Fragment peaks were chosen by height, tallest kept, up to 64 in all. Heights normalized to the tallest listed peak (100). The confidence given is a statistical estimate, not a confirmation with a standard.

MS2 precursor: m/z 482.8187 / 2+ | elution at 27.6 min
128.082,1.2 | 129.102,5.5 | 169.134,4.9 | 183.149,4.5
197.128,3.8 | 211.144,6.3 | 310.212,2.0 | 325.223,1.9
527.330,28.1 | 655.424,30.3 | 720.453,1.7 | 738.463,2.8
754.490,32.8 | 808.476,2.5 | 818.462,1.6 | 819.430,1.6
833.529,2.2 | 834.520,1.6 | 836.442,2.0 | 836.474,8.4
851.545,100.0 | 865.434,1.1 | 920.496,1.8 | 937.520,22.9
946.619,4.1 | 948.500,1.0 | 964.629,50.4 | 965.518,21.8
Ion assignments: y5 (527.33), y6 (655.42), y7 (754.49), y8 (851.55), b2 (211.14), b3 (310.21), b8 (833.53), y8-17 (834.52), a2 (183.15), parent (964.63), internal-PV-28 (169.13), internal-PV (197.13), internal-PVK (325.22)
Possible sequences: {"LPVKPRAAL": "very strong"}
Modifications: none
Monoisotopic mass: 963.6229 Da
Error: -0.1 ppm
Cleavages seen: 5 of 8
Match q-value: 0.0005
Taxon: Homo sapiens
Measured neutral mass: 963.623 Da

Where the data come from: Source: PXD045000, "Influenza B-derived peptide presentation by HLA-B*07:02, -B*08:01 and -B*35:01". The sample comes from Homo sapiens. Recorded for this sample: strain: C1R.B*07:02; material: B-lymphoblastoid cells; genotype: transfected with HLA-B*07:02; treatment: uninfected; extract: HLA class I peptides immunopurified with W6/32 antibody; fraction: pool 3. Enzyme field: none; sample not digested. Instrument | Q Exactive.